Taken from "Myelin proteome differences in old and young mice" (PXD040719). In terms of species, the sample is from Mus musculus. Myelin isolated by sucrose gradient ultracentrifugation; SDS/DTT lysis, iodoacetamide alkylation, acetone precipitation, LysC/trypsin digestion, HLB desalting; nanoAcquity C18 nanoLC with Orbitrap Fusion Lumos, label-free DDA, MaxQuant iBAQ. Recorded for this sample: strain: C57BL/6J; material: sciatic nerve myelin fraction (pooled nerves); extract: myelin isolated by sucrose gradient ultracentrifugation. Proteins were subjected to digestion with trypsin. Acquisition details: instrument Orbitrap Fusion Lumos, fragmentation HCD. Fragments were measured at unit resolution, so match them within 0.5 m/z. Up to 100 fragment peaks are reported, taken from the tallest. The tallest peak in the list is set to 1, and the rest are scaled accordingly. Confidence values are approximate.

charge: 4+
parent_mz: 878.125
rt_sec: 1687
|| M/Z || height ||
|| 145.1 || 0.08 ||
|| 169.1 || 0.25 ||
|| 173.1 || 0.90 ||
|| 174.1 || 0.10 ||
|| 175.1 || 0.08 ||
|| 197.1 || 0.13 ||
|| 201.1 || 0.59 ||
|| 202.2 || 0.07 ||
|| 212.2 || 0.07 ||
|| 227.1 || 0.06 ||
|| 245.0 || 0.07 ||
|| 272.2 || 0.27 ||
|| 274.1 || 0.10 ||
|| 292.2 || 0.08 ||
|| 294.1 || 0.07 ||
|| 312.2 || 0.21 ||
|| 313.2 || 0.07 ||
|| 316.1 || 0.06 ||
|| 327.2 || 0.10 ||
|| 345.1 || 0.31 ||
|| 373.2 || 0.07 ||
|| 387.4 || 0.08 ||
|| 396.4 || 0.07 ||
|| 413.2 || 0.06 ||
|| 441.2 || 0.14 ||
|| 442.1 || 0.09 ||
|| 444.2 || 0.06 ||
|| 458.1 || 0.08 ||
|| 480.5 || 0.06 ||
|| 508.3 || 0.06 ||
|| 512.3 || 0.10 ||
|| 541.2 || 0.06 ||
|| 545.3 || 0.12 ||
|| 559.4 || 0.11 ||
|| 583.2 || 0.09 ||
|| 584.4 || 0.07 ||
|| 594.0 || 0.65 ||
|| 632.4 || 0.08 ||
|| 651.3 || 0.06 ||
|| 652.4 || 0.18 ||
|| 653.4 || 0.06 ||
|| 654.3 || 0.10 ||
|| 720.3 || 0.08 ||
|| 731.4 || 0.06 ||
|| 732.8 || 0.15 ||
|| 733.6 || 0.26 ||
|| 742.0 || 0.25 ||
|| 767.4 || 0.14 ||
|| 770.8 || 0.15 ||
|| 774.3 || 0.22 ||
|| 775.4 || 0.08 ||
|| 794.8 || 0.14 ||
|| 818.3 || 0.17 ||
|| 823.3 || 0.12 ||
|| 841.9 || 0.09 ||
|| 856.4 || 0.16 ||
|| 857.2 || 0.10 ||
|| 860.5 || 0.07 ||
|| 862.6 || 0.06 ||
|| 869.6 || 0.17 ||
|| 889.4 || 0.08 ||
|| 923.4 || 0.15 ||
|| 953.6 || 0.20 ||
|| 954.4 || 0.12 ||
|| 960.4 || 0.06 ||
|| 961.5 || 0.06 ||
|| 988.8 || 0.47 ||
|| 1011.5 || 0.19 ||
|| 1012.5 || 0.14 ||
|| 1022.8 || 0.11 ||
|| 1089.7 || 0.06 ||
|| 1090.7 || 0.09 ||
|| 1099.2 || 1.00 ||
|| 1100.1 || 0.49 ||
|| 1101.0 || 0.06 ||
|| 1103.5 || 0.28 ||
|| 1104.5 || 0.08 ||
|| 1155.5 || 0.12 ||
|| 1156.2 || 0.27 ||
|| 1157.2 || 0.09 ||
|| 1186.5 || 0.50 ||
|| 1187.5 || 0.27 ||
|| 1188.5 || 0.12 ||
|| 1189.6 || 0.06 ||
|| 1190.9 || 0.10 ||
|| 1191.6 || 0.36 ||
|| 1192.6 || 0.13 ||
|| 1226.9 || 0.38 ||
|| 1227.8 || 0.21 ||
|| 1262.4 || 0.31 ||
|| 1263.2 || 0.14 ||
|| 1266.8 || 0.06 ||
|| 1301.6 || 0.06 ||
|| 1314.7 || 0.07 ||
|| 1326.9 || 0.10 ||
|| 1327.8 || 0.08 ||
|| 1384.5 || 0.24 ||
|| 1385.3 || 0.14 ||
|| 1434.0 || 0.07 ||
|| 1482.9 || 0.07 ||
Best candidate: TVATGDPVDEAAALPGHPQDTYDPEADHECCER, probability 0.99
PTMs: none | Calculated mass: 3508.4783 Da | Cleavages seen: 7 of 32 | Species: Mus musculus | Neutral mass: 3508.471 Da
Annotation: {"173.1": "a2", "201.1": "b2", "272.2": "b3", "373.2": "b4", "545.3": "b6", "652.4": "y11^2", "856.4": "b9", "1022.8": "y17^2 or b21^2", "1191.6": "y21^2"}